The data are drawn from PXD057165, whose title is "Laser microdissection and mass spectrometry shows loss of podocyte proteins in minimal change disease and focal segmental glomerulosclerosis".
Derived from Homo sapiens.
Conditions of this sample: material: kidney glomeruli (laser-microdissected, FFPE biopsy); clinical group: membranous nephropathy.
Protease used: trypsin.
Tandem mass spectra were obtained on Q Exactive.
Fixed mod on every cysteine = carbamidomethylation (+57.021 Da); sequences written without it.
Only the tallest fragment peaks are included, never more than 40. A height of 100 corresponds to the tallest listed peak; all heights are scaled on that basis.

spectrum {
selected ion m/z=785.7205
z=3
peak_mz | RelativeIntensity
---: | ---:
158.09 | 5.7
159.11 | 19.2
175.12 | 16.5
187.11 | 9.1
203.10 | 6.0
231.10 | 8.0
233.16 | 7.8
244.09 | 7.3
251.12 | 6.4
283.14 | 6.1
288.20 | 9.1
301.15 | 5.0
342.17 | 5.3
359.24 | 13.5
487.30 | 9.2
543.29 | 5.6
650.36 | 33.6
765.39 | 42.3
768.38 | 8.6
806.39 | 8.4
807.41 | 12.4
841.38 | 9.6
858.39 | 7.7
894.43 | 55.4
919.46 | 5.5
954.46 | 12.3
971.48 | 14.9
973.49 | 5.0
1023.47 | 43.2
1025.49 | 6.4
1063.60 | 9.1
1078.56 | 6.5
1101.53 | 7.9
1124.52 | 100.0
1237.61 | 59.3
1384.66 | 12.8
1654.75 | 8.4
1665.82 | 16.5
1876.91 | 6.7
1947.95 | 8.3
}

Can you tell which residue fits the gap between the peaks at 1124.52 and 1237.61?
The observed gap, 113.09, agrees with the residue mass of leucine or isoleucine (L/I), 113.08.

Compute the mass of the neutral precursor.
Using (m/z − 1.00728) × 3, the mass is 2354.140 Da.

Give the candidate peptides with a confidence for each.
SVNESLNNLFITEEDYQALR (confidence 0.99)

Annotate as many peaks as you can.
175.12 [y1]; 288.20 [y2]; 359.24 [y3]; 487.30 [y4]; 650.36 [y5]; 765.39 [y6]; 894.43 [y7]; 1023.47 [y8]; 1124.52 [y9]; 1237.61 [y10]; 1384.66 [y11]; 187.11 [b2]; 301.15 [b3]; 858.39 [b8]; 971.48 [b9]; 158.09 [y1-NH3]; 283.14 [b3-H2O]; 954.46 [b9-NH3]; 1101.53 [b10-NH3]; 159.11 [a2]; 203.10 [internal-TE-CO]; 231.10 [internal-TE]; 244.09 [internal-NE]; 342.17 [internal-LNN]

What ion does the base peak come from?
The signal at m/z 1124.52 is annotated y9: the last 9 residues (TEEDYQALR), charge 1+.

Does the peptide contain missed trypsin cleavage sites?
Missed cleavages: none.

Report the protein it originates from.
Clathrin heavy chain 1 (CLTC, Q00610), residues 1462 to 1481.